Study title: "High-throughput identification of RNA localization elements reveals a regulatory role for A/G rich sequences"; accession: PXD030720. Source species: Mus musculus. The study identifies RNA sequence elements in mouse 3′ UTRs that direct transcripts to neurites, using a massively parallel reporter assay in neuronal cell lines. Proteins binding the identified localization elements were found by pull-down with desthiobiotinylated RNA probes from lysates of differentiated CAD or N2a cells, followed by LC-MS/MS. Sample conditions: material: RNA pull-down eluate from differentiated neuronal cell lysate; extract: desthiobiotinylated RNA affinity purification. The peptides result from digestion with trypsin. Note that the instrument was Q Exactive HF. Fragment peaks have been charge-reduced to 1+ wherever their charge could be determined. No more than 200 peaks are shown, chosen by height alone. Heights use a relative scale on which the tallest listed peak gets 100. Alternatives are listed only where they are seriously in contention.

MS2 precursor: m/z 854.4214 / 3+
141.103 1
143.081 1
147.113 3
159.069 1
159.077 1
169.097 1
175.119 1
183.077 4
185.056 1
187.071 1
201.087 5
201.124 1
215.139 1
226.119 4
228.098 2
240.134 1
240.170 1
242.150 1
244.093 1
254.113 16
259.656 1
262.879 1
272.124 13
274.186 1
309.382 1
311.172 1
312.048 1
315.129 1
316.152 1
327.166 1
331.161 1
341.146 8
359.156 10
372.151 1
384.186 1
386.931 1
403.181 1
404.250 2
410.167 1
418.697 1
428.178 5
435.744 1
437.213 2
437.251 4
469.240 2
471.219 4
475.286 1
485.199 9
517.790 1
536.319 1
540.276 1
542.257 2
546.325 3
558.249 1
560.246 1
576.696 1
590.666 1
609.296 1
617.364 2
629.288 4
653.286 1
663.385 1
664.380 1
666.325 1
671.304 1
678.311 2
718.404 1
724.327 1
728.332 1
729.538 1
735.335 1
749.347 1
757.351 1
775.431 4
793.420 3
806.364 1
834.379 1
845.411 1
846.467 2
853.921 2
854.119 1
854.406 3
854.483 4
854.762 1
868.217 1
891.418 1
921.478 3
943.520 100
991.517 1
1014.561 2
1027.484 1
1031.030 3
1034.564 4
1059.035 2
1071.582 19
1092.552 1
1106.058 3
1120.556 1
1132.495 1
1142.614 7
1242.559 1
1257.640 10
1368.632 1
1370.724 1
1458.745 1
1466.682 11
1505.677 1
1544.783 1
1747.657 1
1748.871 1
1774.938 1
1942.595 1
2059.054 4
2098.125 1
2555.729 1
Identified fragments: 147.113 y1 +K, 404.250 y4 +SGI, 475.286 y5 +A, 546.325 y6 +A, 617.364 y7 +A, 718.404 y8 +T, 775.431 y9 +G, 846.467 y10 +A, 943.520 y11 +P, 1014.561 y12 +A, 1071.582 y13 +G, 1142.614 y14 +A, 1257.640 y15 +D, 1370.724 y16 +L, 1544.783 y18 +SS, 1748.871 y20 +GF, 2059.054 y24, 201.087 b2 +(ac)-AS, 272.124 b3 +A, 359.156 b4 +S, 671.304 b8, 183.077 b2-H2O, 254.113 b3-H2O, 341.146 b4-H2O, 428.178 b5-H2O, 485.199 b6-H2O, 653.286 b8-H2O, 724.327 b9-H2O, 331.161 a4, 141.103 internal PA-CO, 143.081 internal AA, 159.077 internal SA, 169.097 internal PA, 187.071 internal DA, 201.124 internal SL, 226.119 internal GPA, 240.134 internal PAA, 244.093 internal DAG, 311.172 internal PAAA, 315.129 internal DAGA, 316.152 internal SLD, 327.166 internal PAGT, 403.181 internal SSLD, 469.240 internal PAGTAA
Ranked matches:
- (ac)-ASASSGPAAAGFSSLDAGAPAGTAAASGIK, confident
Mods: acetylation on the N-terminus
Formula: C108H173N31O41
Calculated mass: 2560.2405 Da
Precursor mass error: +0.7 ppm
Intensity explained: 71%
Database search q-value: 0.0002
Protein: Phosphatidylinositol 4-phosphate 5-kinase type-1 alpha (Pip5k1a, P70182)
Residues: 2-31
Observed mass: 2560.242 Da